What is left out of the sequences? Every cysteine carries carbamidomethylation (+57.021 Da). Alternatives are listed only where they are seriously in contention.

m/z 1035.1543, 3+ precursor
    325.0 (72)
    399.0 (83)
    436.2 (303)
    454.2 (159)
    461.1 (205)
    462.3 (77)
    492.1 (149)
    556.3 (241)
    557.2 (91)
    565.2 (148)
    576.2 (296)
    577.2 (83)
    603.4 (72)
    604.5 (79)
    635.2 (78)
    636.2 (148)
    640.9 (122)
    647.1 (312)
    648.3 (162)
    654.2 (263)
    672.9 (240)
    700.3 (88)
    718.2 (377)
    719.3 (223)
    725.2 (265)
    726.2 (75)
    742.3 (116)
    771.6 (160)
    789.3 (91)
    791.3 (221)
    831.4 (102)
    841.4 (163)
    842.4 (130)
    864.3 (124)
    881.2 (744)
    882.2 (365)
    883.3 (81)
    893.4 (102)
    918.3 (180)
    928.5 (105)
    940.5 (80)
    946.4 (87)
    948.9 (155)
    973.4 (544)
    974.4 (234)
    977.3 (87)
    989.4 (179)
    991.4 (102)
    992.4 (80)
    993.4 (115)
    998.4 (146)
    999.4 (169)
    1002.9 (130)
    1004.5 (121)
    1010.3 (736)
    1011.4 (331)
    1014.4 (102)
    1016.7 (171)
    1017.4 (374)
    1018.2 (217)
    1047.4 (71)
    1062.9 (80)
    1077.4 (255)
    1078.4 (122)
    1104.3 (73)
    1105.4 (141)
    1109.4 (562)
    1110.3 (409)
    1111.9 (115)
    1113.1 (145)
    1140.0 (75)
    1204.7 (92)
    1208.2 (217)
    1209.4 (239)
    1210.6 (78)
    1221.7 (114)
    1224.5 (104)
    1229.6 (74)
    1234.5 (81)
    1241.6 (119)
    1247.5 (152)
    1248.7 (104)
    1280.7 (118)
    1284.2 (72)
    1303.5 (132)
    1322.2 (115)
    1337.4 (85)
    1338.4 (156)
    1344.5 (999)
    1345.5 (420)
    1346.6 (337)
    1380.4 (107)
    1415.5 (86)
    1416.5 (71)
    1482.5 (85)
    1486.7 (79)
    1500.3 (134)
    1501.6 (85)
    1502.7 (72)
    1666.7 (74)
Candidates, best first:
- [Gln->pyro-Glu]-QKVCYETGKPAQTEYEVVEYAADNTAR, 0.99
Intensity explained: 35% | Organism: Escherichia coli | Precursor neutral mass: 3102.441 Da | Order not shown by the fragments: Q1-C4, T7-K9, P10-Y15, E16-V17, N24-R27
Annotated peaks:
461.1 → y4
576.2 → y5
647.1 → y6
718.2 → y7
881.2 → y8
1010.3 → y9
1109.4 → y10
1337.4 → y12
1221.7 → y22(2+)
1303.5 → y23(2+)
791.3 → b6
1077.4 → b9
1047.4 → b18(2+)
1111.9 → b19(2+)
1322.2 → b23(2+)
864.3 → y8-NH3 or a7
462.3 → y4 isotope
577.2 → y5 isotope
648.3 → y6 isotope
719.3 → y7 isotope
882.2 → y8 isotope
1011.4 → y9 isotope
1078.4 → b9 isotope
1110.3 → y10 isotope

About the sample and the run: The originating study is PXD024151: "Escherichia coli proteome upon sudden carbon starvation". Organism: Escherichia coli. Recorded for this sample: material: cells. The digesting enzyme was trypsin. Fragment spectra were generated by CID and measured on LTQ Orbitrap Elite. Fragment masses are of low resolution, good to about 0.5 m/z.